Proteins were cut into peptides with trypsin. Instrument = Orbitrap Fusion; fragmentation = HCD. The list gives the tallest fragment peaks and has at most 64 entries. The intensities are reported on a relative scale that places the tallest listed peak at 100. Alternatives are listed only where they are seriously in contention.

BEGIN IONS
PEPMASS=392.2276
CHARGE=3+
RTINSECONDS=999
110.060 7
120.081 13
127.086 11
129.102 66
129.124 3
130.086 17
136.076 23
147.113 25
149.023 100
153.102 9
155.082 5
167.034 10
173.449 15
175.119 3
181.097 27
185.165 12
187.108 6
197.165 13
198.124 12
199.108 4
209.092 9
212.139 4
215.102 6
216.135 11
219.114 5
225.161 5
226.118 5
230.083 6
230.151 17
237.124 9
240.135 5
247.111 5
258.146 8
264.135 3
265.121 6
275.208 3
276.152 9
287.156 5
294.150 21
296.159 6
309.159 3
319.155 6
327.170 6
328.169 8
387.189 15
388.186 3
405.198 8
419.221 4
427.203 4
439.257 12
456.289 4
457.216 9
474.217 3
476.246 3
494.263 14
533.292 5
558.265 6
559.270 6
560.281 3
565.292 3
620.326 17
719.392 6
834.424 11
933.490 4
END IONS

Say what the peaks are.
147.113	y1 +K
276.152	y2 +E
405.198	y3 +E
533.292	y4 +K
620.326	y5 +S
719.392	y6 +V
834.424	y7 +D
933.490	y8 +V
129.102	y1-18
130.086	y1-17
258.146	y2-18
387.189	y3-18
225.161	b2-17
439.257	b4-17
474.217	int. SKEE

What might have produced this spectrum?
1. KIVDVSKEEK [0.99]

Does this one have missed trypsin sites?
Count: 2. Location: after K1 and K7.

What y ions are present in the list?
y1, y2, y3, y4, y5, y6, y7 and y8.

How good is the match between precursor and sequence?
The calculated m/z is 392.2274, so the error is +0.4 ppm.